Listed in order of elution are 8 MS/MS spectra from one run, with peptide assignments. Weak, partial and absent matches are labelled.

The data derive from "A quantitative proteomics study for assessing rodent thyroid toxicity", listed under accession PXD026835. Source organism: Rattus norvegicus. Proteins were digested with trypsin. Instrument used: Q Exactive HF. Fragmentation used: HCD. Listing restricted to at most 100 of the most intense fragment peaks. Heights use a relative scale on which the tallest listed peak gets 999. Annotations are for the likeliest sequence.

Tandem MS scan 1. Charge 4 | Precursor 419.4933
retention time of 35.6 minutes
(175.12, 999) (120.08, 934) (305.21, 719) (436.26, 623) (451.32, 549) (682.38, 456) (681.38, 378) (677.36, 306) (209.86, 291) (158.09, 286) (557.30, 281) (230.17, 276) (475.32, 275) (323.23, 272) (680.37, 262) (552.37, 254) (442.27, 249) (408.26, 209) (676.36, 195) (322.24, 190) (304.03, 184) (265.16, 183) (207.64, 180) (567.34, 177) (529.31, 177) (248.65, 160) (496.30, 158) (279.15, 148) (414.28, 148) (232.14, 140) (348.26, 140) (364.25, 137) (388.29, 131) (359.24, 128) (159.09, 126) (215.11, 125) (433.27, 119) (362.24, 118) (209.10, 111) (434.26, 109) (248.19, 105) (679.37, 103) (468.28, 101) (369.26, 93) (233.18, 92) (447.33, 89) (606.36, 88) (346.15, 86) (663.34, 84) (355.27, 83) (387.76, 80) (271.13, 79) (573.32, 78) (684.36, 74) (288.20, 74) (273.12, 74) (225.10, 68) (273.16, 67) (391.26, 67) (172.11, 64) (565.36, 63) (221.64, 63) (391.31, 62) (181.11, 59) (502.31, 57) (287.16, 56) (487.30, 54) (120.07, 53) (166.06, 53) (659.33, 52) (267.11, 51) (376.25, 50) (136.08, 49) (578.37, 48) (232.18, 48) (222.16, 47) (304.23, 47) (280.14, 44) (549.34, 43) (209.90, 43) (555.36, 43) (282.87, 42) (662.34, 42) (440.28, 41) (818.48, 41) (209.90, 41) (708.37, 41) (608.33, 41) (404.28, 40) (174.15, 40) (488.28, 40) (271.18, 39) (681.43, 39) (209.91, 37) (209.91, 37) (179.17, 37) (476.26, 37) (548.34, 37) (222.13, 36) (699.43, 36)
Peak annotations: nothing assigned
Best candidate: not identified

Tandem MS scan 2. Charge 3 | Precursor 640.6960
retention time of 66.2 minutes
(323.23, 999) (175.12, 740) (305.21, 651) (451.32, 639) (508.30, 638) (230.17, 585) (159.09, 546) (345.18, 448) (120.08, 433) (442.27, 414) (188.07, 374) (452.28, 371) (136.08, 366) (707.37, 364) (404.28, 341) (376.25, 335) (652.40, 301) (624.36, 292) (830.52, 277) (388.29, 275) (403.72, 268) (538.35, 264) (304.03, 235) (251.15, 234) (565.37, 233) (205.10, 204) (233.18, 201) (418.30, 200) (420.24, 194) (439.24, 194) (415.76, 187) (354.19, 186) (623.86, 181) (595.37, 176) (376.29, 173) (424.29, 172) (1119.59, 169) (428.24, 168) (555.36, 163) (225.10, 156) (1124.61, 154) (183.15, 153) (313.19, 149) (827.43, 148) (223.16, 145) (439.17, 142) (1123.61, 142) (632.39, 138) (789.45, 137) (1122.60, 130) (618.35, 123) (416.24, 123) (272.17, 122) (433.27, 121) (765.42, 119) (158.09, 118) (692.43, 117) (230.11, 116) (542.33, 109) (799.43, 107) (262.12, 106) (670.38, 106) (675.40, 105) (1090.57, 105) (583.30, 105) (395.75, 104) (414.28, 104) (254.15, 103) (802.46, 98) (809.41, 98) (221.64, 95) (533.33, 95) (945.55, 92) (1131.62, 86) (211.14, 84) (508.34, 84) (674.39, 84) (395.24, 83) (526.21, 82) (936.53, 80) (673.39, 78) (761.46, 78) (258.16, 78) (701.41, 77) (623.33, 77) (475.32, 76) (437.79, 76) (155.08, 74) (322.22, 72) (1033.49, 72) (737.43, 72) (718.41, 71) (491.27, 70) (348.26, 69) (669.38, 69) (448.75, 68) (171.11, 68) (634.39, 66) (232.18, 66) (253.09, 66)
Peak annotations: nothing assigned
Best candidate: not identified

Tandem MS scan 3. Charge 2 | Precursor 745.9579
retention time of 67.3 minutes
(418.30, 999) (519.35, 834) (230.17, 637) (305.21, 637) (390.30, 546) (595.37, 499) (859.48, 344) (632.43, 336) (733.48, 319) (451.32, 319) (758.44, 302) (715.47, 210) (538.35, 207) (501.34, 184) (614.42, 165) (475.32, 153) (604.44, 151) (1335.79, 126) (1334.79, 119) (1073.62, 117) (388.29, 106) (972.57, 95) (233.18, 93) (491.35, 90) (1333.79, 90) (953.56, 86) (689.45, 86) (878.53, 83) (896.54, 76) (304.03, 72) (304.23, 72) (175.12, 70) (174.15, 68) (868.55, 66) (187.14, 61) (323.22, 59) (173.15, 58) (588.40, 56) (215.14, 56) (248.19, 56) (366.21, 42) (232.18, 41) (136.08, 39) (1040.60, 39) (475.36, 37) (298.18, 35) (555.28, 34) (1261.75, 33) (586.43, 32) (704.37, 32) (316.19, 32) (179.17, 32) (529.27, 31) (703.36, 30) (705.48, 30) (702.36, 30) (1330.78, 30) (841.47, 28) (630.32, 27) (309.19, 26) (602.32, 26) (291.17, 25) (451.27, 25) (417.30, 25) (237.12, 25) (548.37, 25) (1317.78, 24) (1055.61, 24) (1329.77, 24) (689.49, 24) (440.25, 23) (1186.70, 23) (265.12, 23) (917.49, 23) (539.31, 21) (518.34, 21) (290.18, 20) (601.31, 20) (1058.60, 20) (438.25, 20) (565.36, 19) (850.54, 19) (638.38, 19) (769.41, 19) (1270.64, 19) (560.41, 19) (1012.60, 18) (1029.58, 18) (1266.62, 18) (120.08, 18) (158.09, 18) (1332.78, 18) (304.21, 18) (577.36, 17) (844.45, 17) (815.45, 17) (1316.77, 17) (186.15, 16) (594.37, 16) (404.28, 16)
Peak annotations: y1 451.32, y2 538.35, y3 595.37, y4 758.44, y5 859.48, y6 972.57, y7 1073.62, b1 418.30, b2 519.35, b3 632.43, b4 733.48, b5 896.54, b6 953.56, b7 1040.60, y3-H2O 577.36, y5-H2O 841.47, y7-H2O 1055.61, b2-H2O 501.34, b3-H2O 614.42, b4-H2O 715.47, b5-H2O 878.53, a1 390.30, a2 491.35, a3 604.44, a4 705.48, a5 868.55, a7 1012.60, TI-CO internal 187.14, TI internal 215.14, TY-CO internal 237.12, TY internal 265.12, TIT-H2O internal 298.18, TIT internal 316.19, immonium Y 136.08, cleaved tag 305.21
Best candidate: [+304.2071]-LTITYGSK[+304.2071]
P(correct): 0.99
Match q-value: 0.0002; Species: Rattus norvegicus

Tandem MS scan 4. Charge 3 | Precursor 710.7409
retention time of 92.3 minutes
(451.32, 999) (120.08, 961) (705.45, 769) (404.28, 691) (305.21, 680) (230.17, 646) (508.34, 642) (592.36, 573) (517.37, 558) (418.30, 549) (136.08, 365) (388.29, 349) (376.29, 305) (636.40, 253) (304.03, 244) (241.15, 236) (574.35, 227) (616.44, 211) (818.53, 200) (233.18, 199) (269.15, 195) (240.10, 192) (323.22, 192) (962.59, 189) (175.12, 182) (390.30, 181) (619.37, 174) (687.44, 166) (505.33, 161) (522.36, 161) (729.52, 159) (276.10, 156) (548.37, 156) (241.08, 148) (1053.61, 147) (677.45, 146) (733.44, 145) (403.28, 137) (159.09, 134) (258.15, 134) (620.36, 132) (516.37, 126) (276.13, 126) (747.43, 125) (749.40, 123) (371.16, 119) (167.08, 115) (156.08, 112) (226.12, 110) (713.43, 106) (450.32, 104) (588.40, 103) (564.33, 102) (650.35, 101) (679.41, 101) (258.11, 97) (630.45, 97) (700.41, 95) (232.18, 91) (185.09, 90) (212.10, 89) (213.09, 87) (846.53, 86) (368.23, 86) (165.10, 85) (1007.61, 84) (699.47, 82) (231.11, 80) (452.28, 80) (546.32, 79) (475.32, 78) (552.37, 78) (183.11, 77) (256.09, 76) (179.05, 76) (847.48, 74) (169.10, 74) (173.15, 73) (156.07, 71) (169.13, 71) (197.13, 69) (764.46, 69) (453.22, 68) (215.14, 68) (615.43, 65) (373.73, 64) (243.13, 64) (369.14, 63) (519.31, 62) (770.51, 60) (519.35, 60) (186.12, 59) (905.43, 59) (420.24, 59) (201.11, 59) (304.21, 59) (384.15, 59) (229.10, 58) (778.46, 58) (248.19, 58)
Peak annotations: nothing assigned
Best candidate: unidentified

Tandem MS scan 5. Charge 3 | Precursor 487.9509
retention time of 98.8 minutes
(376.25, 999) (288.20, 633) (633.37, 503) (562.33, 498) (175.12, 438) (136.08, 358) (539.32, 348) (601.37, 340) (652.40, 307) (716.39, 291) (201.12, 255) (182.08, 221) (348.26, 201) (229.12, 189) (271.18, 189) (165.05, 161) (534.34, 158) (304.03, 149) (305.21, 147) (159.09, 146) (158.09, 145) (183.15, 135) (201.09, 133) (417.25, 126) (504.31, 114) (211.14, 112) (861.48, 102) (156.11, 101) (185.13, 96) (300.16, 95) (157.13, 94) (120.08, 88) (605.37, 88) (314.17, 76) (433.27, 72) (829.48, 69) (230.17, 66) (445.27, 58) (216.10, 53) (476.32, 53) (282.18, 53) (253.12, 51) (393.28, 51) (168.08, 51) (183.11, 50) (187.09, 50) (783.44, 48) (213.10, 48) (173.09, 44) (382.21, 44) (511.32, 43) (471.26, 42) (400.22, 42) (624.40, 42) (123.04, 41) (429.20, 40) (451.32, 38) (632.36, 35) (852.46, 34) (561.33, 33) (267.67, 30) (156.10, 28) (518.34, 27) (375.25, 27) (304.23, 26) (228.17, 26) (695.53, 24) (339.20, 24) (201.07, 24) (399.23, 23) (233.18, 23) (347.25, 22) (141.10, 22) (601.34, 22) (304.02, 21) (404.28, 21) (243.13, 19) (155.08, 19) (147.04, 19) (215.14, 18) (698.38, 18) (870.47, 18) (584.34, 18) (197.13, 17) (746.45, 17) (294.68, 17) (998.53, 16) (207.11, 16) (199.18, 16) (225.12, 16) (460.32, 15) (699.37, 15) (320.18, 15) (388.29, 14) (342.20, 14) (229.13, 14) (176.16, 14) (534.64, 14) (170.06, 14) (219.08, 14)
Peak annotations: y1 175.12, y2 288.20, y3 417.25, y5 601.37, y6 716.39, y7 829.48, b1 376.25, b2 562.33, b3 633.37, b4 746.45, b5 861.48, y1-NH3 158.09, y2-NH3 271.18, y3-H2O 399.23, y3-NH3 400.22, y4-NH3 471.26, y5-NH3 584.34, y6-H2O 698.38, y6-NH3 699.37, a1 348.26, a2 534.34, a3 605.37, AL-CO internal 157.13, AE-CO internal 173.09, AL internal 185.13, AE internal 201.09, LD-CO internal 201.12, EL-CO internal 215.14, EL-H2O internal 225.12, LD internal 229.12, EL internal 243.13, ALD internal 300.16, IAE internal 314.17, LDI internal 342.20, DIAE internal 429.20, immonium W 159.09, cleaved tag 305.21
Best candidate: [+304.2071]-AWALDIAELR
P(correct): 0.99
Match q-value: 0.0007; Species: Rattus norvegicus

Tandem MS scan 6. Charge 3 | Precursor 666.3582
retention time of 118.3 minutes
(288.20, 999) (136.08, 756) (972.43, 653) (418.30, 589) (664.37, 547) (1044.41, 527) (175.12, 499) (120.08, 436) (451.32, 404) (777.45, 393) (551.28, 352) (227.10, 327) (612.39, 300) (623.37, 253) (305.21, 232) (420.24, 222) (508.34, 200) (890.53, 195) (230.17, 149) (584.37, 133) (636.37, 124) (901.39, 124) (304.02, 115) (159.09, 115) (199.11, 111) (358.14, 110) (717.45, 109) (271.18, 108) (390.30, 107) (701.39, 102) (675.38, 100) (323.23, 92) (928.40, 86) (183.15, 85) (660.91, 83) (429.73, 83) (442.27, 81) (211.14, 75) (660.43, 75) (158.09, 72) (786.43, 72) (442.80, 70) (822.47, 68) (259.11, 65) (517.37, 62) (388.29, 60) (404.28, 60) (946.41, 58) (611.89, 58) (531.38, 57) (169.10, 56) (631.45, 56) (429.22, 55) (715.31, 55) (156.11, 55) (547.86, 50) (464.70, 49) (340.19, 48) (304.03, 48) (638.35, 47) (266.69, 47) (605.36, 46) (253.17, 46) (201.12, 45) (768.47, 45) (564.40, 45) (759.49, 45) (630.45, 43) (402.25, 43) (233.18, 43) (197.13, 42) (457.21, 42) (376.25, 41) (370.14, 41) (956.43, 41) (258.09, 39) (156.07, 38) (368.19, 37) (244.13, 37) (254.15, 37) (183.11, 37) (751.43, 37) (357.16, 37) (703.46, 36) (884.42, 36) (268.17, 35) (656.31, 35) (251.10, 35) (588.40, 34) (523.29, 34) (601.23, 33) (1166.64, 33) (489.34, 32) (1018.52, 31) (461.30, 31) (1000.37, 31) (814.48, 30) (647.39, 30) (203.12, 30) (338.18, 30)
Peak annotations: nothing assigned
Best candidate: unidentified

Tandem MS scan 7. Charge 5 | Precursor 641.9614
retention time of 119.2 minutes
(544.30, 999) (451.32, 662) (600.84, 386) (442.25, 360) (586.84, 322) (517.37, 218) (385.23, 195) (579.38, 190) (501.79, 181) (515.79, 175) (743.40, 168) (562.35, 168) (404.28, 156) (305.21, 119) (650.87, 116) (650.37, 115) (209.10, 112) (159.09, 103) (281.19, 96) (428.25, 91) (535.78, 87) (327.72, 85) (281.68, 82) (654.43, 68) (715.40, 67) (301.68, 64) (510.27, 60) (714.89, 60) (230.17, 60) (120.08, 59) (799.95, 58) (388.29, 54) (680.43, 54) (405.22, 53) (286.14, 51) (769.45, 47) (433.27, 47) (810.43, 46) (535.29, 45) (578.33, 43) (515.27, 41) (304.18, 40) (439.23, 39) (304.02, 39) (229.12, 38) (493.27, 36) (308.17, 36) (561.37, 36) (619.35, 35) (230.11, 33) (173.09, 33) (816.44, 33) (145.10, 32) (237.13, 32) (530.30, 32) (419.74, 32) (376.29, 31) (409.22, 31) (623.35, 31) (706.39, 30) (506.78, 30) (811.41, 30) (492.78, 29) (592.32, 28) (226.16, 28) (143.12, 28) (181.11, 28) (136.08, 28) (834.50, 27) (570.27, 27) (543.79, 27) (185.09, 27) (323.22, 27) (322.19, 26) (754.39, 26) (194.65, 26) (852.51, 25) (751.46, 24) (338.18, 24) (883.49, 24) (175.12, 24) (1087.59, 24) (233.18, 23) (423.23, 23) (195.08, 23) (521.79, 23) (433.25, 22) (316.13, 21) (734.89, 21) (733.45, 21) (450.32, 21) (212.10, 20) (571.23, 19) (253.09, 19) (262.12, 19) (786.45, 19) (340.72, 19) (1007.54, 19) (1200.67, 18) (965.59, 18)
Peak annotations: nothing assigned
Best candidate: no reliable match

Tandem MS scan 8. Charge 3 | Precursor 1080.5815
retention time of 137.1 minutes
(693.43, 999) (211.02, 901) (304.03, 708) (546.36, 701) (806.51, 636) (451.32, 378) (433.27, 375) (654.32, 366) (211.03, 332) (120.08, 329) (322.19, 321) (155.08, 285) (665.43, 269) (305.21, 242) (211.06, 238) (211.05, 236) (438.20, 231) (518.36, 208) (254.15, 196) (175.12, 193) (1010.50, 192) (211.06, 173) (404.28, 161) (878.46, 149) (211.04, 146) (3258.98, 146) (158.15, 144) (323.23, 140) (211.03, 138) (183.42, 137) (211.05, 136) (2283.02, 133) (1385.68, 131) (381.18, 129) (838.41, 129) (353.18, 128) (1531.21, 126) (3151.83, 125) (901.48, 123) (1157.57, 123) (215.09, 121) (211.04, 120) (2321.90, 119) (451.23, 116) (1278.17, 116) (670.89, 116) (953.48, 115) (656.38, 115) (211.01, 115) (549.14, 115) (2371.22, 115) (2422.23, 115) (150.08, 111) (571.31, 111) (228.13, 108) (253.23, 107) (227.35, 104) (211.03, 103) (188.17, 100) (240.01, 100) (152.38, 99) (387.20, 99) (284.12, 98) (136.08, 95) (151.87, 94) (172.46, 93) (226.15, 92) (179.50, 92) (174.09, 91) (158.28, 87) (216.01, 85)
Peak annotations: nothing assigned
Best candidate: no confident match